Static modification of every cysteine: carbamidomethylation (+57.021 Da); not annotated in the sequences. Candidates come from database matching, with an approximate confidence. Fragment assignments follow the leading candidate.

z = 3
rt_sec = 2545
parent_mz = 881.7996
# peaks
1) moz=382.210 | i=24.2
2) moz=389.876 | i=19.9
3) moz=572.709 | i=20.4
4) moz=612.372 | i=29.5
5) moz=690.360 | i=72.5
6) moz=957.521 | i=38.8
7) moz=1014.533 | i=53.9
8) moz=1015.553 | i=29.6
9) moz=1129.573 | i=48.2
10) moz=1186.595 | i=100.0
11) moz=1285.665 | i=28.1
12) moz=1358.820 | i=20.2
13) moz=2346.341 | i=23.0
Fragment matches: 382.210 = b4-H2O | 612.372 = b6 | 690.360 = y6 | 957.521 = y9 | 1014.533 = y10 | 1129.573 = y11 | 1186.595 = y12 | 1285.665 = y13
Possible peptides: {"GIQTIVIGFGAETAVGDGPAVLEAMAR": "high"}
Modifications: none; Precursor mass error: +1.2 ppm; Matched intensity: 78%; Cleavages seen: 7 of 26; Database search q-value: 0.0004; Source protein: Adventurous gliding motility protein CglB (cglB, Q1D7V5); Protein's organism: Myxococcus xanthus; Residues the ladder does not order: G1-V6, I7-A14, P19-V21, L22-R27

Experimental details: Sample source (organism): Myxococcus xanthus DK 1622. Sample conditions: strain: DK1622 background; material: cells. The proteins had been digested by trypsin. Run on Orbitrap Exploris 480, fragmented with HCD.